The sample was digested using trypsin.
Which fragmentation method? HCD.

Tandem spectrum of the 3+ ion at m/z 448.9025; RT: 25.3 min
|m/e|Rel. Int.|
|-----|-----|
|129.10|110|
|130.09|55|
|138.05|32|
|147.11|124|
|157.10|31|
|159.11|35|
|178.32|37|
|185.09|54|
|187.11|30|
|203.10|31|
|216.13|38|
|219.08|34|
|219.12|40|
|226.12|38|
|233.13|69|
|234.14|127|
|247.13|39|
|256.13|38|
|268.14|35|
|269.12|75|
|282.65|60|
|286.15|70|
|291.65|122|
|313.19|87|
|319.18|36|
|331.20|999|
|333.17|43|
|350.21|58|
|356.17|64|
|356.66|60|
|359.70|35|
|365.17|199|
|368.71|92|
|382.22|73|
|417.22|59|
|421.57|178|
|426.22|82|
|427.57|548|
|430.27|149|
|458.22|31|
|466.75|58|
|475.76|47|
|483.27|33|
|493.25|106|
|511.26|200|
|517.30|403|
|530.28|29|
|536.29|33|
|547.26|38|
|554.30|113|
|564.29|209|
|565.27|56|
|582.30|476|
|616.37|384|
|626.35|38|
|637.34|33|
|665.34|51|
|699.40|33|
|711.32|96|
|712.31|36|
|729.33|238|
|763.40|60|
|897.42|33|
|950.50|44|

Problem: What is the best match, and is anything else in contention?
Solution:
* ERPQAM(ox)VSVPSK: 99%

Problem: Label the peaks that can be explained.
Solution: 129.10 [y(1)-H2O], 130.09 [y(1)-NH3], 147.11 [y(1)], 157.10 [y(3)-H2O^2], 159.11 [int VS-CO], 185.09 [int PS], 187.11 [int VS], 216.13 [y(2)-H2O], 219.08 [int AM(ox)], 226.12 [int PQ], 234.14 [y(2)], 247.13 [b(4)-H2O^2], 256.13 [b(4)^2], 268.14 [b(2)-H2O], 269.12 [b(2)-NH3], 282.65 [b(5)-H2O^2], 286.15 [b(2)], 291.65 [b(5)^2], 313.19 [y(3)-H2O], 331.20 [y(3)], 356.17 [b(6)-H2O^2], 356.66 [b(6)-NH3^2], 365.17 [b(6)^2], 427.57 [precursor-CH4SO^3], 430.27 [y(4)], 458.22 [b(8)^2], 483.27 [a(4)], 493.25 [b(4)-H2O], 511.26 [b(4)], 517.30 [y(5)], 530.28 [y(10)^2], 554.30 [a(5)], 564.29 [b(5)-H2O], 565.27 [b(5)-NH3], 582.30 [b(5)], 616.37 [y(6)], 665.34 [b(6)-CH4SO], 699.40 [y(7)-CH4SO], 711.32 [b(6)-H2O], 712.31 [b(6)-NH3], 729.33 [b(6)], 763.40 [y(7)], 897.42 [b(8)-H2O], 950.50 [b(9)-CH4SO]